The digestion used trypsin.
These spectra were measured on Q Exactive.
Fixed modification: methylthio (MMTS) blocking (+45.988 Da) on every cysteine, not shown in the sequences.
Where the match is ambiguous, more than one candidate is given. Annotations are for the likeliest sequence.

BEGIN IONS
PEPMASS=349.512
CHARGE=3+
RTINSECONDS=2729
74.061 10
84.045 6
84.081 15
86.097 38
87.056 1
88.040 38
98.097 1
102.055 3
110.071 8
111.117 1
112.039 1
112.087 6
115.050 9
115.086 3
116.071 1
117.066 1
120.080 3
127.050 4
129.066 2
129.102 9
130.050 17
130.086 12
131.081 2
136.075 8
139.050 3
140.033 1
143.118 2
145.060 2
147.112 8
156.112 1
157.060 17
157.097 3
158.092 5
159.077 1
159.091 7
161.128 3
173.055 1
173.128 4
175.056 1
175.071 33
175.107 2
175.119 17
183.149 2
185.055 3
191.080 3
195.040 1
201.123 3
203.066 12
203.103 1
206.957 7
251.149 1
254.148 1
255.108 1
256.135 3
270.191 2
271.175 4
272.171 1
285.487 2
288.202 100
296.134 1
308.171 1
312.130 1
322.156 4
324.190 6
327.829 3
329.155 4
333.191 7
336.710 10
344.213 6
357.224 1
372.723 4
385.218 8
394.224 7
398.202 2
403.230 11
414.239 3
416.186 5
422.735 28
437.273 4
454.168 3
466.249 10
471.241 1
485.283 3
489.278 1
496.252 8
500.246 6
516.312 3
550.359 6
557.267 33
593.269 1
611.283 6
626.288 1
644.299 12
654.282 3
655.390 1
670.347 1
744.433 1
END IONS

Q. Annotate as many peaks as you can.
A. y1 = 175.119; y2 = 288.202; y3 = 403.230; y4 = 516.312; y5++ = 336.710; y6++ = 394.224; y7++ = 422.735; y8++ = 466.249; b2 = 203.066; b6 = 644.299; y1-NH3 = 158.092; y2-H2O = 270.191; y2-NH3 = 271.175; y3-H2O = 385.218; y5-NH3 = 655.390; b2-H2O = 185.055; b6-H2O = 626.288; a1 = 88.040; a2 = 175.071; SG-CO internal = 117.066; SG-H2O internal = 127.050; SG internal = 145.060; GD internal = 173.055; GDR internal = 329.155; SGDR internal = 416.186; DRID internal = 500.246; imm(L/I) = 86.097; imm(R-NH3) = 112.087

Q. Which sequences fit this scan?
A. DSGDRIDLR - firm